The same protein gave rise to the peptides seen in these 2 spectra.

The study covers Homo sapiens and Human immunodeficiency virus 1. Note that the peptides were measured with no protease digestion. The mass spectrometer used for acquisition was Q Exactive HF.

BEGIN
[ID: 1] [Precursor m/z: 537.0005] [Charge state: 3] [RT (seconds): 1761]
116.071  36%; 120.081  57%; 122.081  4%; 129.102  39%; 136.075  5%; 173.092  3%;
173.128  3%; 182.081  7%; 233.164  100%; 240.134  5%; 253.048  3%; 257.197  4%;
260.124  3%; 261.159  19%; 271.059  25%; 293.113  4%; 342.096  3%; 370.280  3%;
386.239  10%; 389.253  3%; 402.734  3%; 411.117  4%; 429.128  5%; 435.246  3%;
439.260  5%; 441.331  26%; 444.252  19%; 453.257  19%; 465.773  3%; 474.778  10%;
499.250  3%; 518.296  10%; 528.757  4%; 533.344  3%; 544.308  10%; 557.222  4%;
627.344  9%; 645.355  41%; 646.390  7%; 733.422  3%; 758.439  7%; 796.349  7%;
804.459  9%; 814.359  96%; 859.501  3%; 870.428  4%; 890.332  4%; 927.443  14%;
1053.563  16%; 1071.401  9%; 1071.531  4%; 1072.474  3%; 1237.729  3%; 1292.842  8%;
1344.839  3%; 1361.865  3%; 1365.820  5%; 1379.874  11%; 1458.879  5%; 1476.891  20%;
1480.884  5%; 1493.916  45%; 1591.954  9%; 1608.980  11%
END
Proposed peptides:
1. KKIYKYKKVLSNP [0.99]
Annotation:
mz,ion
116.071,y_1
129.102,b_2++
136.075,imm(Y)
257.197,b_2
370.280,b_3
465.773,y_8-H2O++
474.778,y_8++
533.344,b_4
1292.842,b_10
1361.865,b_11-H2O
1379.874,b_11
1476.891,b_12-NH3
1480.884,y_12
1493.916,b_12
1608.980,precursor

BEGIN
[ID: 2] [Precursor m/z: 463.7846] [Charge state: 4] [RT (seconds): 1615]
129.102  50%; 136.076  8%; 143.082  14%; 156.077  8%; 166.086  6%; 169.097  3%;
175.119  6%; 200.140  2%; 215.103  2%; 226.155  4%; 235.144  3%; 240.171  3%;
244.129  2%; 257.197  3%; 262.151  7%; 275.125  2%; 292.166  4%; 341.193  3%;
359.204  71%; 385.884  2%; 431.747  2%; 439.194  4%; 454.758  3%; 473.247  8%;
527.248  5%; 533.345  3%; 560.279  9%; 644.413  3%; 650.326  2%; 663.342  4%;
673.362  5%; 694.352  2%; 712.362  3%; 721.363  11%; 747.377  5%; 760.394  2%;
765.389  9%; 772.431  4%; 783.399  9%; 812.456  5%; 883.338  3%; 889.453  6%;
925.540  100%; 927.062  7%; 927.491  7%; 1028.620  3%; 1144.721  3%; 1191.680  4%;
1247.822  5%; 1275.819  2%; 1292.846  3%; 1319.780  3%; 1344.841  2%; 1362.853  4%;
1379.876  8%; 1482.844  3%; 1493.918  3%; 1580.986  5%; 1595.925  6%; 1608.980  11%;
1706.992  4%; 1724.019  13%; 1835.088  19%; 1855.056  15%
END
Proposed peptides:
1. KKIYKYKKVLSNPSR [0.99]
Annotation:
mz,ion
129.102,b_2++
136.076,imm(Y)
175.119,y_1
240.171,b_2-NH3
257.197,b_2
262.151,y_2
292.166,YK internal
341.193,y_3-H2O
359.204,y_3
473.247,y_4
533.345,b_4
560.279,y_5
644.413,b_5-NH3
673.362,y_6
772.431,y_7
1028.620,y_9
1191.680,y_10
1275.819,b_10-NH3
1292.846,b_10
1319.780,y_11
1362.853,b_11-NH3
1379.876,b_11
1482.844,y_12
1493.918,b_12
1595.925,y_13
1706.992,y_14-NH3
1724.019,y_14

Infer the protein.
C-Maf-inducing protein (CMIP, Q8IY22, Homo sapiens).

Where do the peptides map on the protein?
KKIYKYKKVLSNP (160-172), KKIYKYKKVLSNPSR (160-174).

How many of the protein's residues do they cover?
They cover 15 of 773 residues (2%).